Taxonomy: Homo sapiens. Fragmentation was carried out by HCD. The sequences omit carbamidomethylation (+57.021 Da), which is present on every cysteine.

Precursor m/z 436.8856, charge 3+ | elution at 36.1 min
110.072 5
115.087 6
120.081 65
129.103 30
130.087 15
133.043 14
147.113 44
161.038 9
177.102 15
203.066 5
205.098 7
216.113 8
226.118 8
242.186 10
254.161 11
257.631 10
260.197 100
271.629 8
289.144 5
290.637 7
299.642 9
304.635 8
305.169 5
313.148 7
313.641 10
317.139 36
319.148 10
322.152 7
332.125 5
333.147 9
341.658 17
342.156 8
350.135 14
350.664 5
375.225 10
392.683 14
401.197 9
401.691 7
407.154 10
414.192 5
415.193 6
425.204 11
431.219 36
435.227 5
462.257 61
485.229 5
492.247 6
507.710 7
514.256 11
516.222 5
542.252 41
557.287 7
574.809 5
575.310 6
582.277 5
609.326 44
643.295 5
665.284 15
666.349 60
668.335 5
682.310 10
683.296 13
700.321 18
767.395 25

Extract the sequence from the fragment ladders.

In neutral form, the 3+ precursor at m/z 436.8856 has a mass of 1307.635 Da.

Here is the y series, read from the C-terminus and starting from water plus a proton (19.018):
y1 147.113: +128.095 = K
y2 260.197: +113.084 = L/I
y3 375.225: +115.028 = D
y4 462.257: +87.032 = S
y5 609.326: +147.069 = F
y6 666.349: +57.023 = G
y7 767.395: +101.046 = T
What is left from the last y ion to MH+: 541.25 = a gap that this step does not resolve

b-ion series, N-terminus onward, starting at 1.007 (a proton):
b2 317.139: +316.132 = a gap that could be C(+57.02) + R
b3 414.192: +97.053 = P
b4 542.252: +128.060 = Q
b5 643.295: +101.043 = T
b6 700.321: +57.026 = G

Putting the steps together: [gap 316.132]PQTGFSDLK. This is not a full sequence. L is written for L/I.

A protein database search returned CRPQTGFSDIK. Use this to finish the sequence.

316.132 = C(cam)R (calculated 316.132)
Calculated mass 1307.629 Da; observed 1307.635 Da.

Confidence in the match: 0.99
Peak annotations:
ion	m/z
y1	147.113
y2	260.197
y3	375.225
y4	462.257
y5	609.326
y5^2	305.169
y6	666.349
y7	767.395
y10^2	574.809
b2	317.139
b3	414.192
b4	542.252
b4^2	271.629
b5	643.295
b5^2	322.152
b6	700.321
b6^2	350.664
y1-H2O	129.103
y1-NH3	130.087
y2-H2O	242.186
b5-H2O^2	313.148
b5-NH3^2	313.641
b6-H2O	682.310
b6-NH3	683.296
b6-H2O^2	341.658
b7-H2O^2	415.193
b9-H2O^2	516.222
a1	133.043
a2	289.144
a4	514.256
GF-CO internal	177.102
SD internal	203.066
GF internal	205.098
PQ internal	226.118
RP internal	254.161
FSD-H2O internal	332.125
FSD internal	350.135
GFSD internal	407.154
imm(F)	120.081
y10^2+i	575.310